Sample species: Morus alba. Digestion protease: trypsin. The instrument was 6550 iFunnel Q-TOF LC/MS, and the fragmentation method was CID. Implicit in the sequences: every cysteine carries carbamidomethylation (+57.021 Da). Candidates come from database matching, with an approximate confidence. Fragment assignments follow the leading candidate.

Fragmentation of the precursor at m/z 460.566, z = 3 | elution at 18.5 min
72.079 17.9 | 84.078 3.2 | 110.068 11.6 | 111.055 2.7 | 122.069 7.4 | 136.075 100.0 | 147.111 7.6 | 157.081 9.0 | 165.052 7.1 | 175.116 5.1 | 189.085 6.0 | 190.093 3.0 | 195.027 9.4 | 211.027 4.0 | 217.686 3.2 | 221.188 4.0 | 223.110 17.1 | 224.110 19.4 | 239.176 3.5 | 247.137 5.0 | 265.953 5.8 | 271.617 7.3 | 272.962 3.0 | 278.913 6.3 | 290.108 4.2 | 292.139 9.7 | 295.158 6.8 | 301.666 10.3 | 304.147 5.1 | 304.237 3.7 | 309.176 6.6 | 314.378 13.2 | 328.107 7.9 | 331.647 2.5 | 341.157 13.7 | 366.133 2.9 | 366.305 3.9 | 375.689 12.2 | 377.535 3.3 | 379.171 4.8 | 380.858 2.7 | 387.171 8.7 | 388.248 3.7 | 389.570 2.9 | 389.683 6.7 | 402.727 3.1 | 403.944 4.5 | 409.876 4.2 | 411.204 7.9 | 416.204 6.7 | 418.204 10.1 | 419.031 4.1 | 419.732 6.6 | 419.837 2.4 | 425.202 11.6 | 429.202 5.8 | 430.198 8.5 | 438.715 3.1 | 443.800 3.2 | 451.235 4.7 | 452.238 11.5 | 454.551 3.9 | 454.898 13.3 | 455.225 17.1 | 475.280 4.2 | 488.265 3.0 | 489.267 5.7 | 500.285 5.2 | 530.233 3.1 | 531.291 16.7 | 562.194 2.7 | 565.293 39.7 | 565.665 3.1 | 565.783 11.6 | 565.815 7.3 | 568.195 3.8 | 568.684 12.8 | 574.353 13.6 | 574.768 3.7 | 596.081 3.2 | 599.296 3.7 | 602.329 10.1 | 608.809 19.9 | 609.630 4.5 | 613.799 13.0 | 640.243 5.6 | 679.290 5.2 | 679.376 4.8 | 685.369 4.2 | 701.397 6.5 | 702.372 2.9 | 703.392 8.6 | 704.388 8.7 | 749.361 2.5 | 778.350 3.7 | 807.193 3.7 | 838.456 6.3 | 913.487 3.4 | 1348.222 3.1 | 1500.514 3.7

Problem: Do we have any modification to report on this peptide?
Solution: Negative.

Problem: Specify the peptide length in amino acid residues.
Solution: Length: 12 residues.

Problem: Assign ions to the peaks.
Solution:
175.116	y1+
418.204	y3+
531.291	y4+
602.329	y5+
301.666	y5++
701.397	y6+
838.456	y7+
419.732	y7++
488.265	y8++
565.293	y10++
608.809	y11++
271.617	b5++
679.290	b6+
778.350	b7+
389.683	b7++
425.202	b8++
290.108	b3-H2O+
387.171	b4-H2O+
416.204	b8-H2O++
223.110	a2+
454.898	p-NH3+++
292.139	internal-GPH
379.171	internal-SGPH
429.202	internal-GPHH
72.079	immonium V
110.068	immonium H
136.075	immonium Y

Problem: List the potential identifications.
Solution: YSGPHHVALNER
Probability correct: 0.99